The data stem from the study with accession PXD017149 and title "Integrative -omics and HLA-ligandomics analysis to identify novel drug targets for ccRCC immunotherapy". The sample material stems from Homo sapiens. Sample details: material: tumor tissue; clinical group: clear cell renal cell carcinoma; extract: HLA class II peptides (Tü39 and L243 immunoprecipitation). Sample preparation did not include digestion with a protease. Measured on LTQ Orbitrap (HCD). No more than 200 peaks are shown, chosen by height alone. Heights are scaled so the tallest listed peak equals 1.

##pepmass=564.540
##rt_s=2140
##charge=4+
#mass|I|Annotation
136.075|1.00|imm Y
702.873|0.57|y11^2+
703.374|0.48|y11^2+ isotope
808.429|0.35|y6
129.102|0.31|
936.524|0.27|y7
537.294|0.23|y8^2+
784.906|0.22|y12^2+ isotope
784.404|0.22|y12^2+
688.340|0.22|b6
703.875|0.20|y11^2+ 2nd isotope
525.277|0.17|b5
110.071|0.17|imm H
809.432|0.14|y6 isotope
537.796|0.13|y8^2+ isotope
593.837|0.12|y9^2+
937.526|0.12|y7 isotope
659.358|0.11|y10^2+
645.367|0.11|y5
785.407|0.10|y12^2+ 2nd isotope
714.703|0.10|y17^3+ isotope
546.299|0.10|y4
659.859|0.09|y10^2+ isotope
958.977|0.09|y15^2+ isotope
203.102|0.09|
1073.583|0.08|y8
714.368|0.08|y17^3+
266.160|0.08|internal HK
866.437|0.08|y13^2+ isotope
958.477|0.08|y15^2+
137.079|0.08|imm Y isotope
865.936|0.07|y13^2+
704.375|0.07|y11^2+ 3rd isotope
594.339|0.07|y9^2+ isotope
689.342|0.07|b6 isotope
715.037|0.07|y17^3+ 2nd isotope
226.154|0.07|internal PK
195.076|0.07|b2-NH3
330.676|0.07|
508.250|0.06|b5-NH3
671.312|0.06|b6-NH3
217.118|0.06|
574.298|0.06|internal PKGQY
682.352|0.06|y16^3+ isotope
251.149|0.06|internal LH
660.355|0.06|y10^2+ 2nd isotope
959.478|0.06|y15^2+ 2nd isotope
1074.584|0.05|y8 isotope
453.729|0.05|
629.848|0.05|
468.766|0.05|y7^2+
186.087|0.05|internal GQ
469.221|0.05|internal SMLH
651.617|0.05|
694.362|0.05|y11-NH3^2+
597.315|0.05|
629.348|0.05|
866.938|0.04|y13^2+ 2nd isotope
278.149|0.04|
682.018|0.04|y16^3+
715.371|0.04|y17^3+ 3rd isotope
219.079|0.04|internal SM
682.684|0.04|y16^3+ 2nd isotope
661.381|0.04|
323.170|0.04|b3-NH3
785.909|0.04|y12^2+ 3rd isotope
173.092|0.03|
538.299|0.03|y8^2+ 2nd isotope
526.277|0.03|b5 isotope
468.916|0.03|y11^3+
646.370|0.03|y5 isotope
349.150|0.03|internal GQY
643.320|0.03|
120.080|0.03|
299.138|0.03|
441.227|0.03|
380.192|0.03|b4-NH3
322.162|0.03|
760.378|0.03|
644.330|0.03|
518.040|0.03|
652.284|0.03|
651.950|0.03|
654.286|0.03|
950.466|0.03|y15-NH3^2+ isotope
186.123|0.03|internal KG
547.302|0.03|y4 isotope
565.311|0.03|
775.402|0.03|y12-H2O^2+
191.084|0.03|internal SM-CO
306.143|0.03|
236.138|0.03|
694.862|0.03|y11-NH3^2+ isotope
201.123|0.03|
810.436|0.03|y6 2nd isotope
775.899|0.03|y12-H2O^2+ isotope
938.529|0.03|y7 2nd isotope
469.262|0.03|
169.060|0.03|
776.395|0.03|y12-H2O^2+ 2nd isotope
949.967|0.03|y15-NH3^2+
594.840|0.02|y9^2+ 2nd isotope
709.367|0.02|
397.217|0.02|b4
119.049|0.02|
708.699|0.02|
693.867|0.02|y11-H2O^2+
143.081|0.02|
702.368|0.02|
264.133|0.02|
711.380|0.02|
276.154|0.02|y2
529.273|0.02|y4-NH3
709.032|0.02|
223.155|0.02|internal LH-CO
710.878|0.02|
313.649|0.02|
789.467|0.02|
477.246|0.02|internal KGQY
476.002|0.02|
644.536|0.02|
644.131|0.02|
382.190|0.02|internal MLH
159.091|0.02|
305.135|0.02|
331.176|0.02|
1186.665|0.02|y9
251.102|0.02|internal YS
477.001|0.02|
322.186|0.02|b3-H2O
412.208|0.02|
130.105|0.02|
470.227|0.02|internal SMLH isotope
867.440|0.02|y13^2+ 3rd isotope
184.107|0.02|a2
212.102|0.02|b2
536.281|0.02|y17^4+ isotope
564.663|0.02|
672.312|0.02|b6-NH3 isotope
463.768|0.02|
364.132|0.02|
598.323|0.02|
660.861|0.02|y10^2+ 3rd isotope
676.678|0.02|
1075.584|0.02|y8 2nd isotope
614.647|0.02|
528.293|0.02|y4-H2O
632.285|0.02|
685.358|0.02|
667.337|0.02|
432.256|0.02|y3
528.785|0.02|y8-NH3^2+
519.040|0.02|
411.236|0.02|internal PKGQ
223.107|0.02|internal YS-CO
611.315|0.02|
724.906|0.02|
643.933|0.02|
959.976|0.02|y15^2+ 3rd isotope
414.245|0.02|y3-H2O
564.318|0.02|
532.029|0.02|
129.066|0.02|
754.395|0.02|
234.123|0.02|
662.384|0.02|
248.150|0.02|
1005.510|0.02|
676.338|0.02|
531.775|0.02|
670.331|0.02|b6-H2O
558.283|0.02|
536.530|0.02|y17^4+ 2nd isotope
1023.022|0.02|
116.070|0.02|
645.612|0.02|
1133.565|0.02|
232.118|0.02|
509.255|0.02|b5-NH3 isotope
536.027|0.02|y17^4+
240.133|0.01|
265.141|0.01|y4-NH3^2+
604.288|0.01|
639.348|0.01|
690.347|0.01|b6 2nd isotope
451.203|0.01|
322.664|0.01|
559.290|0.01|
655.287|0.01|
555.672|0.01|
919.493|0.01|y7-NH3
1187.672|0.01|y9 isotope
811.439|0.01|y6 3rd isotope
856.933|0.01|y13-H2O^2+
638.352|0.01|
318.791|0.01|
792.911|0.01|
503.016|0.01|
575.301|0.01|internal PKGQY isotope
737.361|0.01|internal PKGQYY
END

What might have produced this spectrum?
NPKGQYYSMLHKYVNRKE
Certainty: 0.99